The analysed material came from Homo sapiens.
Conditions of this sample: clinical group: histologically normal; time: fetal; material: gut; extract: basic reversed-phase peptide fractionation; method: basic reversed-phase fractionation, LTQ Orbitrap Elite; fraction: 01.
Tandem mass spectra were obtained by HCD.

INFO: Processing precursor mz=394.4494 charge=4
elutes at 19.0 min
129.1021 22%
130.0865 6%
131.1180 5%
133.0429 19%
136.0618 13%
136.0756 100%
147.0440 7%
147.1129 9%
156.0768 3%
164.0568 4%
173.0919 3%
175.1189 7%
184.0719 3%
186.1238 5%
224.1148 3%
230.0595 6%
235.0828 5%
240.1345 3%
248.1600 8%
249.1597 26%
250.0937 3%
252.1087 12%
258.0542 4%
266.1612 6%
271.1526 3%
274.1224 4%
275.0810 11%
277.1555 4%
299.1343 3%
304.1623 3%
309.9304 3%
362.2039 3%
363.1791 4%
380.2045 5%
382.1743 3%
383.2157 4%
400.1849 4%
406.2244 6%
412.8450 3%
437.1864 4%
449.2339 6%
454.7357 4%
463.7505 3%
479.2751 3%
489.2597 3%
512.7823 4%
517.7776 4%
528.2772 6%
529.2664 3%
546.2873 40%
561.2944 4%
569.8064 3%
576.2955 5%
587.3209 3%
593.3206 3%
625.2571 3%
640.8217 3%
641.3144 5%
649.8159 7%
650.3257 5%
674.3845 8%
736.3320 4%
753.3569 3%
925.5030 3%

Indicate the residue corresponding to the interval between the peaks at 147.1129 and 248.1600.
A gap of 101.0471 fits threonine (T), residue mass 101.0477.

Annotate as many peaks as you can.
y1 +K: 147.1129
y2 +T: 248.1600
y3 +N: 362.2039
y4 +S: 449.2339
y5 +P: 546.2873
y6 +K: 674.3845
y7(2+) +H: 406.2244
y7(3+): 271.1526
y9(2+) +VN: 512.7823
y10(2+) +N: 569.8064
y10(3+): 380.2045
y11(2+) +C(+57.02): 649.8159
b2 +YI: 277.1555
b3 +C(+57.02): 437.1864
y1-H2O: 129.1021
y1-NH3: 130.0865
y3-NH3(2+): 173.0919
y5-H2O: 528.2772
y5-NH3: 529.2664
y8-NH3(2+): 454.7357
y10-NH3(2+): 561.2944
y11-H2O(2+): 640.8217
y11-NH3(2+): 641.3144
a2: 249.1597
int(NH-CO): 224.1148
int(NH): 252.1087
int(HK): 266.1612
int(IC(+57.02)): 274.1224
int(C(+57.02)N): 275.0810
int(PSN): 299.1343
int(PSNT): 400.1849
int(VNHK): 479.2751
Imm-C(cam): 133.0429
Imm-Y: 136.0756

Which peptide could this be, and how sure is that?
- YIC(+57.02)NVNHKPSNTK	99%